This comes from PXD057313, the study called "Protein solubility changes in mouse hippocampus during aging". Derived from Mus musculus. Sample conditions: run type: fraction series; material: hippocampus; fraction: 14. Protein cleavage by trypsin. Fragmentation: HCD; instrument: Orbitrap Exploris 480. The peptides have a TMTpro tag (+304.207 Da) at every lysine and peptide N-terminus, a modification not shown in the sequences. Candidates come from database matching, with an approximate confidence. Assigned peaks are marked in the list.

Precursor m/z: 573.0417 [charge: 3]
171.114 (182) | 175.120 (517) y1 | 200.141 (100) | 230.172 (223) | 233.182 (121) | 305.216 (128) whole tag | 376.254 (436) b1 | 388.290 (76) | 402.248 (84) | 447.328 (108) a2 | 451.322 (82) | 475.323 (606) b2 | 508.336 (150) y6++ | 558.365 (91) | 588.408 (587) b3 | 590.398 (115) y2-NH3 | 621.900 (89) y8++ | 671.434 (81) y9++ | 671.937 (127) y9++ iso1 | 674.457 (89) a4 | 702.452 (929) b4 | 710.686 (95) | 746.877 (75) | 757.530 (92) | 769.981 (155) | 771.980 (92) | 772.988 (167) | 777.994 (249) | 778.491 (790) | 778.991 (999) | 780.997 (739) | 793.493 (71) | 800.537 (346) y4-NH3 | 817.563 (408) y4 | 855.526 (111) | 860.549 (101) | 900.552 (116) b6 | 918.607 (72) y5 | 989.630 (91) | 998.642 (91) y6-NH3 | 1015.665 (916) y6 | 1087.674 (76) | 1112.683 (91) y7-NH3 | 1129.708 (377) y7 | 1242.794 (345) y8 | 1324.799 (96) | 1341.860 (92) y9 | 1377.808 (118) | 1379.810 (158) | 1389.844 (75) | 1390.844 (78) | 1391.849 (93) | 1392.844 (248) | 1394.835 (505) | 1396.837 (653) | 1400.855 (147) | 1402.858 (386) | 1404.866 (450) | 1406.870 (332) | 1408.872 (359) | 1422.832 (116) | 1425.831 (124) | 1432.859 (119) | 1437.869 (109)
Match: AVLNPTPIKR, 99%
Calculated monoisotopic mass: 1716.0907 Da
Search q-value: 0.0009
Protein match: Rho-related GTP-binding protein RhoG (Rhog, P84096)
Protein positions: 175-184
Taxon: Mus musculus
Measured neutral mass: 1716.103 Da